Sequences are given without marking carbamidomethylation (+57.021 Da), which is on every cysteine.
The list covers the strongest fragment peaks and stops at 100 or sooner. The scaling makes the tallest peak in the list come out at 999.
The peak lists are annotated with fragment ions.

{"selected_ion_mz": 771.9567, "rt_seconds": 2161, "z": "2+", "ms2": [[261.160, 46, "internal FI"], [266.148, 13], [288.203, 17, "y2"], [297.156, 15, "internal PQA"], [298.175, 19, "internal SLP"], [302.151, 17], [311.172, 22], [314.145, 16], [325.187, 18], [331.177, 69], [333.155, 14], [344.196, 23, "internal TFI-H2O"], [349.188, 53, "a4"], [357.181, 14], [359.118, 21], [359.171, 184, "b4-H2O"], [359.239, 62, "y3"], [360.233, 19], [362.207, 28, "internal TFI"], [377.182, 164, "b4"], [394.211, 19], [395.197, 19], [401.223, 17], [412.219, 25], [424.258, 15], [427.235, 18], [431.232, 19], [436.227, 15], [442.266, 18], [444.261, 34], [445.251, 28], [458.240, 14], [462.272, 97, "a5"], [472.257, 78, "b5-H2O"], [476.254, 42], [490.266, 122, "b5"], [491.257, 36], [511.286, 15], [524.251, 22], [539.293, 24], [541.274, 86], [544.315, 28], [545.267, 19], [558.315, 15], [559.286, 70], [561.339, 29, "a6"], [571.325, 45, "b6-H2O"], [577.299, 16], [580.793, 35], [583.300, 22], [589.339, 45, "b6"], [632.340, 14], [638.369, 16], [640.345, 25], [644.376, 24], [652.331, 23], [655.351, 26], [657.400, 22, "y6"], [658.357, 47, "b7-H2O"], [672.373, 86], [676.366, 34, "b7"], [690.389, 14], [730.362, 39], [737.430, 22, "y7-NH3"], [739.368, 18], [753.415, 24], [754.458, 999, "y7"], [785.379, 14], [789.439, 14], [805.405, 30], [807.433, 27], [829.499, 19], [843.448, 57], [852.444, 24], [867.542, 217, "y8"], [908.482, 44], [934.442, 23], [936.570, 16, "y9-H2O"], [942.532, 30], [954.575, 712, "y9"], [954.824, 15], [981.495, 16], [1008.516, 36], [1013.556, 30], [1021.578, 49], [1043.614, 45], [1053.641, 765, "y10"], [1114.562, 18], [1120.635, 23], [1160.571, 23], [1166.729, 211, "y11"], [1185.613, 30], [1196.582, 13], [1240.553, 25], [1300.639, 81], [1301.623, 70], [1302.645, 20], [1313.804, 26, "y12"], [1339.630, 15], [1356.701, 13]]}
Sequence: GATFIVSLPQAVALR (confidence 99%)
Modifications: none | Monoisotopic mass: 1541.8930 Da | Error: +3.8 ppm | Backbone bonds with an ion: 9 of 14 | Source protein: histidine kinase (MXAN_2785, Q1D8M1) | Protein positions: 909-923 | Species: Myxococcus xanthus | Neutral mass: 1541.899 Da
Likely interfering peptide: TPDAPAVSLESQVLTYAQLNAK (3+), giving y6 644.376, b7 652.331, y7 807.433, b9 852.444, y8 908.482, b10 981.495, y10 1120.635, b12 1196.582

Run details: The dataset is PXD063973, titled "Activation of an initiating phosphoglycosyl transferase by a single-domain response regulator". Derived from Myxococcus xanthus DK 1622. Experimental condition: strain: DK1622 background; material: cells. Digested with trypsin. Spectra from Orbitrap Exploris 480, fragmentation method HCD.